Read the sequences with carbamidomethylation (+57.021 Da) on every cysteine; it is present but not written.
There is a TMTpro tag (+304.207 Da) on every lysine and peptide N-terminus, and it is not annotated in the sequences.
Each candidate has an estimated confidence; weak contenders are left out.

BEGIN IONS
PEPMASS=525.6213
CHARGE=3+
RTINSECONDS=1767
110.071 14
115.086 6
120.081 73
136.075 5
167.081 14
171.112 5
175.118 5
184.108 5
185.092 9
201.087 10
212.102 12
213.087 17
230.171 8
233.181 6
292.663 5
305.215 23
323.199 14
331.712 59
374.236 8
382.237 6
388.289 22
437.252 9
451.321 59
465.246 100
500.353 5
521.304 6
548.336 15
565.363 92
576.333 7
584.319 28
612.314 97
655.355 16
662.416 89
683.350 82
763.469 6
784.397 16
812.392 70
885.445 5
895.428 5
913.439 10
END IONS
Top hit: CFAETPNK
P(correct): 99%
Chemical formula: C57[13C]14H113N13[15N]4O20S
Monoisotopic mass: 1573.8420 Da
Mass error: +0.1 ppm
Matched intensity: 86%
Backbone bonds with an ion: 7 of 7
Protein match: 116 kDa U5 small nuclear ribonucleoprotein component (EFTUD2, Q15029)
Position in protein: 674-681
Taxon: Homo sapiens
Fragment matches: immonium F at 120.08 | int PN-28 at 184.11 | int AE at 201.09 | int PN at 212.10 | intact tag at 305.22 | y3-17^2 at 323.20 | y3^2 at 331.71 | y4^2 at 382.24 | a1 at 437.25 | y1 at 451.32 | b1 at 465.25 | y2-17 at 548.34 | y2 at 565.36 | a2 at 584.32 | b2 at 612.31 | a3 at 655.36 | y3 at 662.42 | b3 at 683.35 | y4 at 763.47 | a4 at 784.40 | b4 at 812.39 | a5 at 885.45 | b5-18 at 895.43 | b5 at 913.44

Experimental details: Origin (species): Homo sapiens. Sample conditions: material: cells. Enzyme used for proteolysis: trypsin. Note that fragmentation was by HCD.